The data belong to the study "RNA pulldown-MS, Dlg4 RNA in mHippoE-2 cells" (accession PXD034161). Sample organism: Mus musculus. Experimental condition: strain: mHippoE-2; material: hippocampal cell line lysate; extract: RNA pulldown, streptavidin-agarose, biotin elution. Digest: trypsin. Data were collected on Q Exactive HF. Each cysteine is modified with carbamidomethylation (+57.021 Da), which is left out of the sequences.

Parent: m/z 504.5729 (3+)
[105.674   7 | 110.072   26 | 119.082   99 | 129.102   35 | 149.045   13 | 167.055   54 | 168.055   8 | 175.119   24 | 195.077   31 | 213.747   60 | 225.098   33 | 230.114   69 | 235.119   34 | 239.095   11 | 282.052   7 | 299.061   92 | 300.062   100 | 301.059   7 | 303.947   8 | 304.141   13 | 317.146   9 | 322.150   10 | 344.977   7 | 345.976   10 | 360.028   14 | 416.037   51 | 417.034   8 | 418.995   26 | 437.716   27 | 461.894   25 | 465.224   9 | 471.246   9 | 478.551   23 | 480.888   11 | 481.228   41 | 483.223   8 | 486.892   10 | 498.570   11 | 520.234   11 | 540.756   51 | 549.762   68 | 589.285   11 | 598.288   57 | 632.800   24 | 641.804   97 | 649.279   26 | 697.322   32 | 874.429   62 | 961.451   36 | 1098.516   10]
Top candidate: TQSPHSPKEESER (prob. 99%)
Molecular formula: C61H98N20O25
Calculated monoisotopic mass: 1510.7012 Da
Intensity explained: 51%
Bonds covered: 8 of 12
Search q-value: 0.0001
Source protein: Rho GTPase-activating protein 21 (Arhgap21, Q6DFV3)
Residues: 1088-1100
Protein's organism: Mus musculus
Observed mass: 1510.697 Da
Stretches of unproven order: T1-Q2, P7-K8, E10-E12
Ion assignments: 110.07 (Imm-H) | 175.12 (y1) | 225.10 (internal HS) | 230.11 (b2) | 235.12 (internal PH) | 304.14 (internal SPH-H2O) | 317.15 (b3) | 322.15 (internal SPH) | 437.72 (y7^2) | 481.23 (y8^2) | 498.57 (p-H2O^3) | 520.23 (y4) | 540.76 (y9-H2O^2) | 549.76 (y9^2) | 589.29 (y10-H2O^2) | 598.29 (y10^2) | 632.80 (y11-H2O^2) | 641.80 (y11^2) | 649.28 (y5) | 697.32 (y12-NH3^2) | 874.43 (y7) | 961.45 (y8) | 1098.52 (y9)